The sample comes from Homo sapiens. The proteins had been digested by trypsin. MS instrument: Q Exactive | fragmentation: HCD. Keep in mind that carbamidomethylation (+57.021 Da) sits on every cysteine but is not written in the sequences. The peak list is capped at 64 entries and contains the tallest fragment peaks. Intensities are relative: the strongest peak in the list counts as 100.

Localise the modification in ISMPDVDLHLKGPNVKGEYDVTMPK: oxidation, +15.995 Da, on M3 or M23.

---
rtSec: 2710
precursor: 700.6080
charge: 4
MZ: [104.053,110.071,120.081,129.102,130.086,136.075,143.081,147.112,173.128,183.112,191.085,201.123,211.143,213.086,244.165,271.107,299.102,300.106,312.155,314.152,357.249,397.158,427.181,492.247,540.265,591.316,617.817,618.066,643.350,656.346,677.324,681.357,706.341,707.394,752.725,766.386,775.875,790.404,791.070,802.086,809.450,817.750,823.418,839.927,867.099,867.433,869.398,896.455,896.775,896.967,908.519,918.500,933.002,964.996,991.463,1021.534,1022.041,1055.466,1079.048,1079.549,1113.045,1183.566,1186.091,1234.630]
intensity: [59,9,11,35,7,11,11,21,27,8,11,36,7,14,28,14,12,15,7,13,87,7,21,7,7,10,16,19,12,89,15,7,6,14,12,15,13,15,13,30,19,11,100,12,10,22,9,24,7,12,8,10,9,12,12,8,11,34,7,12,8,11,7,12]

With the modification at M23, the peptide reads ISMPDVDLHLKGPNVKGEYDVTM[+15.9949]PK. Checked against y21+++ at 791.070, y16++ at 896.455 and y9+ at 1055.466: M23 fits, no fit for M3.

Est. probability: 0.99
Fragment matches:
104.053  imm. M
110.071  imm. H
129.102  y1-H2O+
130.086  y1-NH3+
136.075  imm. Y
147.112  y1+
173.128  a2+
183.112  b2-H2O+
201.123  b2+
213.086  internal PD
244.165  y2+
312.155  internal PDV
314.152  b3-H2O+
427.181  internal PDVD
492.247  y4+
540.265  internal PDVDL
591.316  y5+
617.817  y22++++
618.066  y22++++ isotope
677.324  internal PDVDLH
681.357  y18+++
706.341  y6+
752.725  y20+++
775.875  y14++
791.070  y21+++
823.418  y22+++
839.927  y15++
867.099  y23+++
867.433  y23+++ isotope
869.398  y7+
896.455  y16++
933.002  y17-CH4SO++
964.996  y17++
991.463  y9-CH4SO+
1021.534  y18++
1022.041  y18++ isotope
1055.466  y9+
1079.048  y19++
1079.549  y19++ isotope
1183.566  y10+
1186.091  y21++
1234.630  y22++